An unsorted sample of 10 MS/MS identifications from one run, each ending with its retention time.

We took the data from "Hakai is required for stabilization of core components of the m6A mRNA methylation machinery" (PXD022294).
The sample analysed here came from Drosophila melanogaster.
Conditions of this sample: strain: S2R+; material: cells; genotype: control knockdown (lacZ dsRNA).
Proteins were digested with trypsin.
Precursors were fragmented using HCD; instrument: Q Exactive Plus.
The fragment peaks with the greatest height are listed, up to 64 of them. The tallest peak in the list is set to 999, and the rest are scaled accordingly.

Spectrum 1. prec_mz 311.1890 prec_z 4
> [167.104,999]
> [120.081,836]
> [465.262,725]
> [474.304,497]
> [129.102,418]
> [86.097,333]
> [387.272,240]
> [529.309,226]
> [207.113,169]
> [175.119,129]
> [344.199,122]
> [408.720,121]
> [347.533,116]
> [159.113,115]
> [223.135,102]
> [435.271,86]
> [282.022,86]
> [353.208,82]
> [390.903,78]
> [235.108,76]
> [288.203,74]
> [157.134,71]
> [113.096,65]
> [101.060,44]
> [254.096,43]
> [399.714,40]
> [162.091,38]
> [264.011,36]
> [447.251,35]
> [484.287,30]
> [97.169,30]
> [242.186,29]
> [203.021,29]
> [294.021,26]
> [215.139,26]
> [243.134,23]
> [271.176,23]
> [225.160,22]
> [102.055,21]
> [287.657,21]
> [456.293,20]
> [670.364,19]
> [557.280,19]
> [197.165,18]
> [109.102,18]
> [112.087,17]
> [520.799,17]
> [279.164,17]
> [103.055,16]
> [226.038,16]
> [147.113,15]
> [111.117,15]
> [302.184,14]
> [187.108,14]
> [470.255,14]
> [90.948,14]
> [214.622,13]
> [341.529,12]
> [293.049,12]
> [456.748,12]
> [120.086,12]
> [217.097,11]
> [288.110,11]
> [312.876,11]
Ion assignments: {"175.119": "y1+ +R", "223.135": "y3++ +NR", "287.657": "y4++ +E", "344.199": "y5++ +L", "408.720": "y6++ +E", "465.262": "y7++ +L", "529.309": "y8++ +K", "353.208": "y8+++", "390.903": "y9+++ +L", "214.622": "y3-NH3++", "557.280": "y4-NH3+", "670.364": "y5-NH3+", "399.714": "y6-H2O++", "456.748": "y7-NH3++", "520.799": "y8-NH3++", "157.134": "a2+", "86.097": "Imm-L/I", "102.055": "Imm-E", "112.087": "Imm-R-NH3"}
Suggested sequence: ALKLELENRR
Estimated confidence: 0.99
tR = 71.5 min

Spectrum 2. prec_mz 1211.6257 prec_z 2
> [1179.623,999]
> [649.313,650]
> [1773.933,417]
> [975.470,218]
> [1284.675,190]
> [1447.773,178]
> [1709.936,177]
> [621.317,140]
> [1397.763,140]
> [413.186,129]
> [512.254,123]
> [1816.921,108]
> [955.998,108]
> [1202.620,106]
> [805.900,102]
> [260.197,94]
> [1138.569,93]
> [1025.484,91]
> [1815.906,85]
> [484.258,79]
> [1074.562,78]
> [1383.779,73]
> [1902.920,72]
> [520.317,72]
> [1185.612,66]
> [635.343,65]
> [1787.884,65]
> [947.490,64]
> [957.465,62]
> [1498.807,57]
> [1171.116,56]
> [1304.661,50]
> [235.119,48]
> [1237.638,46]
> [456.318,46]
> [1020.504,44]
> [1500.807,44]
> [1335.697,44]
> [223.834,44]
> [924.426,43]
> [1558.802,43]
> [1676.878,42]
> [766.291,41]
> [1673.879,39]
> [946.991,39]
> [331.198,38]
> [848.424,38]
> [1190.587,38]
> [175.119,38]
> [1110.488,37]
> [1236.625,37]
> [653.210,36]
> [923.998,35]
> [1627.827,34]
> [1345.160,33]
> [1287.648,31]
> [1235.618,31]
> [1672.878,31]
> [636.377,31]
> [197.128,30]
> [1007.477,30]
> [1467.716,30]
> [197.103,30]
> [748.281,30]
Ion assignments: {"260.197": "y2+ +IK", "520.317": "y4+ +M[Oxidation]L", "635.343": "y5+ +D", "924.426": "y8+ +SSD", "1025.484": "y9+ +T", "1138.569": "y10+ +L", "1237.638": "y11+ +V", "1447.773": "y13+ +PL", "1676.878": "y15+ +TQ", "1773.933": "y16+ +P", "955.998": "y17++ +H", "413.186": "b3+ +C[Nethylmaleimide]IA", "512.254": "b4+ +V", "649.313": "b5+ +H", "975.470": "b8+ +PTQ", "1185.612": "b10+ +PL", "1284.675": "b11+ +V", "1397.763": "b12+ +L", "1498.807": "b13+ +T", "1672.878": "b15+ +SS", "1787.884": "b16+ +D", "1902.920": "b17+ +D", "456.318": "y4-CH4SO+", "1007.477": "y9-H2O+", "1074.562": "y10-CH4SO+", "1383.779": "y13-CH4SO+", "1558.802": "y14-NH3+", "1709.936": "y16-CH4SO+", "923.998": "y17-CH4SO++", "946.991": "y17-H2O++", "947.490": "y17-NH3++", "957.465": "b8-H2O+", "484.258": "a4+", "621.317": "a5+", "1179.623": "precursor-CH4SO++", "1202.620": "precursor-H2O++", "235.119": "int(HP)", "1673.879": "b15+ isotope"}
Suggested sequence: C[Nethylmaleimide]IAVHPTQPLVLTSSDDM[Oxidation]LIK
Estimated confidence: 0.99
tR = 199.1 min

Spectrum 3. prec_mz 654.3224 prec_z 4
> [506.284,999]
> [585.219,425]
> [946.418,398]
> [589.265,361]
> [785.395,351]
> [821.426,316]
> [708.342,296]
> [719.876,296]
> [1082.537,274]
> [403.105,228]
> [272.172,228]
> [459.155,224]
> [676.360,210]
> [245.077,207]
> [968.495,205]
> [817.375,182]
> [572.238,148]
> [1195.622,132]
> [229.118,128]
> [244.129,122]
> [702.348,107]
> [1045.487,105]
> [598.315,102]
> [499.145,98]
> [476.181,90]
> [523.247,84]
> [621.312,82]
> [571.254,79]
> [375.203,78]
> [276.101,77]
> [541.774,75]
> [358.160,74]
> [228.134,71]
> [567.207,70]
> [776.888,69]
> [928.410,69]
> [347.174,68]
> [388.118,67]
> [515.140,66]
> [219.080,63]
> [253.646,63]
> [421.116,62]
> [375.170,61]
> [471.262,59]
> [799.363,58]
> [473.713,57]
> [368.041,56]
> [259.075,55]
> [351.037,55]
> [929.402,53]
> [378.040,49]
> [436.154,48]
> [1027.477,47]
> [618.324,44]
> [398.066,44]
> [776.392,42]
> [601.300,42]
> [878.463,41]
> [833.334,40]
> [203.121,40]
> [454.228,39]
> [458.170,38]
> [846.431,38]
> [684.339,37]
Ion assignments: {"272.172": "y2+ +PR", "506.284": "y4+ +PH", "253.646": "y4++", "621.312": "y5+ +D", "708.342": "y6+ +S", "821.426": "y7+ +L", "968.495": "y8+ +F", "1082.537": "y9+ +N", "541.774": "y9++", "1195.622": "y10+ +L", "598.315": "y10++", "676.360": "y12++ +GV", "719.876": "y13++ +S", "785.395": "y14++ +M", "276.101": "b2+ +QM[Oxidation]", "476.181": "b4+ +EA", "589.265": "b5+ +I", "702.348": "b6+ +L", "817.375": "b7+ +D", "946.418": "b8+ +E", "1045.487": "b9+ +V", "776.392": "y14-H2O++", "776.888": "y14-NH3++", "259.075": "b2-NH3+", "388.118": "b3-NH3+", "458.170": "b4-H2O+", "459.155": "b4-NH3+", "571.254": "b5-H2O+", "572.238": "b5-NH3+", "684.339": "b6-H2O+", "799.363": "b7-H2O+", "928.410": "b8-H2O+", "1027.477": "b9-H2O+", "219.080": "int(MS)", "228.134": "int(LN)", "229.118": "int(LD)", "244.129": "int(SGV)", "245.077": "int(DE)", "358.160": "int(LDE)", "375.170": "int(VMSG)", "375.203": "int(LNF)"}
Suggested sequence: QM[Oxidation]EAILDEVMSGVLNFLSDPHPR
Estimated confidence: 0.99
tR = 218.4 min

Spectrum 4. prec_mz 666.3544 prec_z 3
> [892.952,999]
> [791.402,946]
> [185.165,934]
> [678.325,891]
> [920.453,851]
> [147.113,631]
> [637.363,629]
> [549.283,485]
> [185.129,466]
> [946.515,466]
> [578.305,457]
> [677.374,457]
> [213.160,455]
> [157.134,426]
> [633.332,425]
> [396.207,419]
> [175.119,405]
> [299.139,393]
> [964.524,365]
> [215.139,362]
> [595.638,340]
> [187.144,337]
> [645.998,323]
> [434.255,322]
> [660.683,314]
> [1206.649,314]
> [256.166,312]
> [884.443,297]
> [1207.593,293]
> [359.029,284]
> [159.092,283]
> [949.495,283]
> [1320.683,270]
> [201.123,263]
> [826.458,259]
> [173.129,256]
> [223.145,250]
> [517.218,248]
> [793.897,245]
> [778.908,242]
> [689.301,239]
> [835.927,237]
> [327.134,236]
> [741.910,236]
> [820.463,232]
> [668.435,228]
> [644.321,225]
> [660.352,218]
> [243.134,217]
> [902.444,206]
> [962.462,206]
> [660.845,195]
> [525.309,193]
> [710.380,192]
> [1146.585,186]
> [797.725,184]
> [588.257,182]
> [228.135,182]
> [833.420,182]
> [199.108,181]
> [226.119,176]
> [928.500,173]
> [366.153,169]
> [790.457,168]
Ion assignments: {"147.113": "y1+ +K", "434.255": "y3+ +RM", "549.283": "y4+ +D", "678.325": "y5+ +E", "791.402": "y6+ +L", "396.207": "y6++", "920.453": "y7+ +E", "1207.593": "y10+ +SSL", "1320.683": "y11+ +L", "660.845": "y11++", "710.380": "y12++ +V", "778.908": "y13++ +H", "835.927": "y14++ +N", "892.952": "y15++ +N", "595.638": "y15+++", "949.495": "y16++ +L", "633.332": "y16+++", "213.160": "b2+ +VL", "578.305": "b5+ +NNH", "677.374": "b6+ +V", "790.457": "b7+ +L", "964.524": "b9+ +SS", "1206.649": "b11+ +LE", "902.444": "y7-H2O+", "884.443": "y15-NH3++", "946.515": "b9-H2O+", "185.165": "a2+", "660.352": "precursor-H2O+++", "660.683": "precursor-NH3+++", "173.129": "int(LS-CO)", "201.123": "int(LS)", "215.139": "int(LE-CO)", "228.135": "int(LN)", "243.134": "int(LE)", "366.153": "int(NNH)"}
Suggested sequence: VLNNHVLSSLELEDRMK
Estimated confidence: 0.99
tR = 132.6 min

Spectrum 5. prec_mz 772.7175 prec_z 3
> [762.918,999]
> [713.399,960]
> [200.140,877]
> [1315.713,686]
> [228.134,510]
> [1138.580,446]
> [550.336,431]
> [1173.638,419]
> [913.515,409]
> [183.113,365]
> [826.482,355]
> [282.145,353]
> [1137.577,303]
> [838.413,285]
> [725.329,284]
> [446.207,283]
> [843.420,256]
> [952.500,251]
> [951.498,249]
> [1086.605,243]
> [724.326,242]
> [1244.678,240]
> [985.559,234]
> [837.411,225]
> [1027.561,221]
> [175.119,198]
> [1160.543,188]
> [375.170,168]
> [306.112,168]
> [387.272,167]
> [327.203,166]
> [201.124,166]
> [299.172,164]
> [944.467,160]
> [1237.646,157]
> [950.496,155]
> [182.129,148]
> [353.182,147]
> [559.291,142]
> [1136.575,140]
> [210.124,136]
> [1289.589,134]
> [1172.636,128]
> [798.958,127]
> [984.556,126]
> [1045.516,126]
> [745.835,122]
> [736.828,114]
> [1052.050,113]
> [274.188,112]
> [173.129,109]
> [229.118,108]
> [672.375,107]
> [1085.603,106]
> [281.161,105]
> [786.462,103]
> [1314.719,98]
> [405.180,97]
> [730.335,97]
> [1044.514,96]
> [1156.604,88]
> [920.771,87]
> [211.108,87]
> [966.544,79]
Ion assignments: {"175.119": "y1+ +R", "274.188": "y2+ +V", "387.272": "y3+ +I", "550.336": "y4+ +Y", "713.399": "y5+ +Y", "826.482": "y6+ +L", "913.515": "y7+ +S", "1027.561": "y8+ +N", "1156.604": "y9+ +E", "1044.514": "y17++", "229.118": "b2+ +ID", "730.335": "b6+", "843.420": "b7+ +I", "944.467": "b8+ +T", "1045.516": "b9+ +T", "1160.543": "b10+ +D", "1289.589": "b11+ +E", "745.835": "b13++ +NS", "1138.580": "y9-H2O+", "211.108": "b2-H2O+", "736.828": "b13-H2O++", "201.124": "a2+"}
Suggested sequence: IDSEREITTDENSLYYIVR
Estimated confidence: 0.99
Probable second peptide in the scan: QVAASTAQLLIAC[Nethylmaleimide]K, charge 2, m/z 771.42; its peaks: b2+ 228.134, b3+ 299.172, y2+ 375.170, y3+ 446.207, y4+ 559.291, y5+ 672.375, y8+ 984.556, y9+ 1085.603, y10+ 1172.636
tR = 162.6 min

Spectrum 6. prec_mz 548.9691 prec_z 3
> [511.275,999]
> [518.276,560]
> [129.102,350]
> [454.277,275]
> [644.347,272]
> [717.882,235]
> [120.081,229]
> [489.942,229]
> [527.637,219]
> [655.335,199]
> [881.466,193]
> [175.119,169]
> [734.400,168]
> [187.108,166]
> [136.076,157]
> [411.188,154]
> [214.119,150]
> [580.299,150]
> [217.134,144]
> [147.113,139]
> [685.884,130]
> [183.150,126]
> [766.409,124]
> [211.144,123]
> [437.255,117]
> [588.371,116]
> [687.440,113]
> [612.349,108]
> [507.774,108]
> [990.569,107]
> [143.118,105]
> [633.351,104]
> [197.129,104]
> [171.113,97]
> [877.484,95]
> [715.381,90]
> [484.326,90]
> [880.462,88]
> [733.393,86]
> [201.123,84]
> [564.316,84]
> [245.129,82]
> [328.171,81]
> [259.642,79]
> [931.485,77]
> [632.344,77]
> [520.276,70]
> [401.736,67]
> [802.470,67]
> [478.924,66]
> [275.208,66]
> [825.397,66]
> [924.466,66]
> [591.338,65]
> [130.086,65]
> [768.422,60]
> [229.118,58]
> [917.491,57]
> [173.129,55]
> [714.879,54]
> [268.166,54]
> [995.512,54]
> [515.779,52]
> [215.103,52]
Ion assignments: {"175.119": "y1+ +R", "518.276": "y4+ +PM[Oxidation]V", "259.642": "y4++", "655.335": "y5+ +H", "328.171": "y5++", "768.422": "y6+ +L", "931.485": "y7+ +Y", "515.779": "y8++ +V", "580.299": "y9++ +E", "644.347": "y10++ +K", "717.882": "y11++ +F", "478.924": "y11+++", "766.409": "y12++ +P", "511.275": "y12+++", "211.144": "b2+ +LP", "877.484": "b7+", "990.569": "b8+ +L", "564.316": "b9++ +H", "454.277": "y4-CH4SO+", "591.338": "y5-CH4SO+", "612.349": "y10-CH4SO++", "685.884": "y11-CH4SO++", "183.150": "a2+", "527.637": "precursor-CH4SO+++", "520.276": "int(KEVY)", "120.081": "Imm-F", "136.076": "Imm-Y"}
Suggested sequence: LPFKEVYLHPM[Oxidation]VR
Estimated confidence: 0.99
tR = 116.9 min

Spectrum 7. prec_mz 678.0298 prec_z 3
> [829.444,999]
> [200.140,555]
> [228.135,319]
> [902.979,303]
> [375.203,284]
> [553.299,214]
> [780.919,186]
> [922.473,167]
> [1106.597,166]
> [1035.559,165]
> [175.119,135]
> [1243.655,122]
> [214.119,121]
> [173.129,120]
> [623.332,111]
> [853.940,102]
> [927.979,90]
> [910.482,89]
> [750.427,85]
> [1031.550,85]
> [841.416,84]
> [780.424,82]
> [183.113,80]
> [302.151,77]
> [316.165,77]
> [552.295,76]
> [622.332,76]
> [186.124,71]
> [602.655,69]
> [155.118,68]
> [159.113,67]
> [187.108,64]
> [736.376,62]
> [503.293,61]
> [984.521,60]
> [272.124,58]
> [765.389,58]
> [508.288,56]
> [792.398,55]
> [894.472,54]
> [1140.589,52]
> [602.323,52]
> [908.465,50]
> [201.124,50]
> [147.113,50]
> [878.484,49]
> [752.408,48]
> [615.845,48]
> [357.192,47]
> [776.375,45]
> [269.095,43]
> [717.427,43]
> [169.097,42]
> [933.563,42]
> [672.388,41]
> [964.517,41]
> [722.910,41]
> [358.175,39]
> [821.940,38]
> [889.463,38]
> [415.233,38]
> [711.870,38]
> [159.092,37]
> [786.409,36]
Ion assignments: {"175.119": "y1+ +R", "508.288": "y4+ +SFV", "750.427": "y6+ +NK", "922.473": "y8+ +GD", "1035.559": "y9+ +L", "1106.597": "y10+ +A", "1243.655": "y11+ +H", "622.332": "y11++", "752.408": "y13++ +FL", "780.919": "y14++ +G", "829.444": "y15++ +P", "553.299": "y15+++", "902.979": "y16++ +F", "602.323": "y16+++", "228.135": "b2+ +NL", "375.203": "b3+ +F", "894.472": "y16-NH3++", "357.192": "b3-H2O+", "358.175": "b3-NH3+", "200.140": "a2+", "302.151": "int(FPG)", "415.233": "int(LFPG)", "552.295": "int(PGFLH)", "623.332": "int(PGFLHA)", "602.655": "y16+++ isotope"}
Suggested sequence: NLFPGFLHALGDNKSFVR
Estimated confidence: 0.99
tR = 187.6 min

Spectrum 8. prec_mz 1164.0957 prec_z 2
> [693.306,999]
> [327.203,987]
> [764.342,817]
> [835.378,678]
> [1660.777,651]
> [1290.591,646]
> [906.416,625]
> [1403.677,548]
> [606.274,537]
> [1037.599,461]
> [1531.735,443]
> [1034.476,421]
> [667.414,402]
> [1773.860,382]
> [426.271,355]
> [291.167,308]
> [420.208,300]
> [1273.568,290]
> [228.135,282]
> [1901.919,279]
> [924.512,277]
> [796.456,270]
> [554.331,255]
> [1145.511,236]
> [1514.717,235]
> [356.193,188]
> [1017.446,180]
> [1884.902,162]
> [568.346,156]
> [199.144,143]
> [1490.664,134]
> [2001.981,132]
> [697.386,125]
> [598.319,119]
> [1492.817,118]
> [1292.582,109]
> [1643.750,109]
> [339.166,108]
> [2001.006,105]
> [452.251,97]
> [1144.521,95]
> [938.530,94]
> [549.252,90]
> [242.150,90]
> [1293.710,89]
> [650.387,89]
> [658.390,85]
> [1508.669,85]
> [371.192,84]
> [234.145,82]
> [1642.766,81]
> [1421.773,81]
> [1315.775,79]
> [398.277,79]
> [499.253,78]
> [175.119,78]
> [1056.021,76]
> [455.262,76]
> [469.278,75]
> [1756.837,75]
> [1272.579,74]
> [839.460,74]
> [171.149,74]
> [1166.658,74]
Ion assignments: {"234.145": "y2+ +SK", "291.167": "y3+ +G", "420.208": "y4+ +E", "549.252": "y5+ +E", "606.274": "y6+ +G", "693.306": "y7+ +S", "764.342": "y8+ +A", "835.378": "y9+ +A", "906.416": "y10+ +A", "1034.476": "y11+ +Q", "1290.591": "y13+ +QQ", "1403.677": "y14+ +L", "1531.735": "y15+ +Q", "1660.777": "y16+ +E", "1773.860": "y17+ +L", "1901.919": "y18+ +Q", "2001.006": "y19+ +V", "199.144": "b2+ +VV", "327.203": "b3+ +Q", "426.271": "b4+ +V", "554.331": "b5+ +Q", "667.414": "b6+ +L", "796.456": "b7+ +E", "924.512": "b8+ +Q", "1037.599": "b9+ +L", "1293.710": "b11+ +QQ", "1421.773": "b12+ +Q", "1492.817": "b13+ +A", "1017.446": "y11-NH3+", "1144.521": "y12-H2O+", "1145.511": "y12-NH3+", "1272.579": "y13-H2O+", "1273.568": "y13-NH3+", "1514.717": "y15-NH3+", "1642.766": "y16-H2O+", "1643.750": "y16-NH3+", "1756.837": "y17-NH3+", "1884.902": "y18-NH3+", "1056.021": "y20-H2O++", "650.387": "b6-NH3+", "171.149": "a2+", "398.277": "a4+", "228.135": "int(VQ)", "242.150": "int(QL)", "356.193": "int(QVQ)", "371.192": "int(QLE)", "455.262": "int(VQVQ)", "469.278": "int(QVQL)", "499.253": "int(QLEQ)"}
Suggested sequence: VVQVQLEQLQQQAAASGEEGSK
Estimated confidence: 0.99
tR = 135.7 min

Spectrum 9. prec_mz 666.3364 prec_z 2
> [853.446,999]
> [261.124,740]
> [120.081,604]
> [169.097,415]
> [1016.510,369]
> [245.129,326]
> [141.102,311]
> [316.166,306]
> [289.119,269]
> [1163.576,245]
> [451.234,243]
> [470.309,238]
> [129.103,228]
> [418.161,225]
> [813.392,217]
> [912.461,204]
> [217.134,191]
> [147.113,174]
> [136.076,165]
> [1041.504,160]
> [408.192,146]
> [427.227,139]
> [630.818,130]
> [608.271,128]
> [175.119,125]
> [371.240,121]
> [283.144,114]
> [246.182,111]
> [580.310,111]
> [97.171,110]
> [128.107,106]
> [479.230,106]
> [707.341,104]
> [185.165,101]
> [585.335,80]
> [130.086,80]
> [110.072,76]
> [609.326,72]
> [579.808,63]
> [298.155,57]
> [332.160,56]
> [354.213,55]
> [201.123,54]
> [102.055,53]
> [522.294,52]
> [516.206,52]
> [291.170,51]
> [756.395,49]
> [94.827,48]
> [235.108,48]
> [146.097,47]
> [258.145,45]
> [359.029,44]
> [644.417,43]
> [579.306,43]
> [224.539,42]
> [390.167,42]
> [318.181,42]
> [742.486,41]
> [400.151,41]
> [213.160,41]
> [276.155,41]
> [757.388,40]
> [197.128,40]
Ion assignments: {"147.113": "y1+ +K", "246.182": "y2+ +V", "522.294": "y4+ +FE", "609.326": "y5+ +S", "756.395": "y6+ +F", "853.446": "y7+ +P", "427.227": "y7++", "1016.510": "y8+ +Y", "1163.576": "y9+ +F", "630.818": "y10++ +P", "169.097": "b2+ +AP", "316.166": "b3+ +F", "479.230": "b4+ +Y", "129.103": "y1-H2O+", "130.086": "y1-NH3+", "298.155": "b3-H2O+", "141.102": "a2+", "451.234": "a4+", "217.134": "int(PF-CO)", "235.108": "int(FS)", "245.129": "int(PF)", "261.124": "int(YP)", "332.160": "int(PFS)", "408.192": "int(PFY)", "608.271": "int(PFSFE)", "707.341": "int(PFSFEV)", "102.055": "Imm-E", "120.081": "Imm-F", "136.076": "Imm-Y"}
Suggested sequence: APFYPFSFEVK
Estimated confidence: 0.99
tR = 190.3 min

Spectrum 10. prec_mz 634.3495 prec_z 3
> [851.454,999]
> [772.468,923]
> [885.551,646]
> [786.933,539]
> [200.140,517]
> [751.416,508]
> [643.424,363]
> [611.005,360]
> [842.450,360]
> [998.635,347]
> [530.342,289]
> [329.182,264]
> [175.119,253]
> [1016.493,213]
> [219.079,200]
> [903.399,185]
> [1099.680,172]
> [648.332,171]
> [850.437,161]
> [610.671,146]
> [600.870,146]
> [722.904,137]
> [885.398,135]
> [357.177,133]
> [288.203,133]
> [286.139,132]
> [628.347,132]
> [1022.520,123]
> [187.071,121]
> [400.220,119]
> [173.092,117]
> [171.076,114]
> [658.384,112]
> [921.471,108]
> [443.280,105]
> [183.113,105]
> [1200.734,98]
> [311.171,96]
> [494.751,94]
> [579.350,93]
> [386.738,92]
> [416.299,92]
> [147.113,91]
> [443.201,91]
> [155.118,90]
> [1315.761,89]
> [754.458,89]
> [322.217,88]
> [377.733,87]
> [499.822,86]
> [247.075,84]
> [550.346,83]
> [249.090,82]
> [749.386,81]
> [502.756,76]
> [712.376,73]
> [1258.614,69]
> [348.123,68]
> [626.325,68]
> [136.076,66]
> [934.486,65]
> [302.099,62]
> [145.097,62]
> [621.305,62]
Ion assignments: {"175.119": "y1+ +R", "288.203": "y2+ +L", "416.299": "y3+ +K", "530.342": "y4+ +N", "643.424": "y5+ +L", "322.217": "y5++", "772.468": "y6+ +E", "386.738": "y6++", "885.551": "y7+ +I", "443.280": "y7++", "998.635": "y8+ +L", "499.822": "y8++", "1099.680": "y9+ +T", "550.346": "y9++", "1200.734": "y10+ +T", "600.870": "y10++", "1315.761": "y11+ +D", "658.384": "y11++", "722.904": "y12++ +E", "751.416": "y13++ +G", "786.933": "y14++ +A", "851.454": "y15++ +E", "610.671": "y16+++ +K", "200.140": "b2+ +AK", "329.182": "b3+ +E", "400.220": "b4+ +A", "903.399": "b9+", "1016.493": "b10+ +L", "1258.614": "b12+ +IE", "754.458": "y6-H2O+", "377.733": "y6-H2O++", "842.450": "y15-H2O++", "183.113": "b2-NH3+", "311.171": "b3-H2O+", "885.398": "b9-H2O+", "443.201": "b9-H2O++", "621.305": "b12-NH3++", "628.347": "precursor-H2O+++", "187.071": "int(GE)", "302.099": "int(GED)", "357.177": "int(ELN)"}
Suggested sequence: AKEAGEDTTLIELNKLR
Estimated confidence: 0.99
Probable second peptide in the scan: DMTATLM[Oxidation]DNLK, charge 2, m/z 634.80; its peaks: y1+ 147.113, b2+ 247.075, b3+ 348.123, y6+ 749.386, y7+ 850.437, y8+ 921.471, y9+ 1022.520
tR = 118.0 min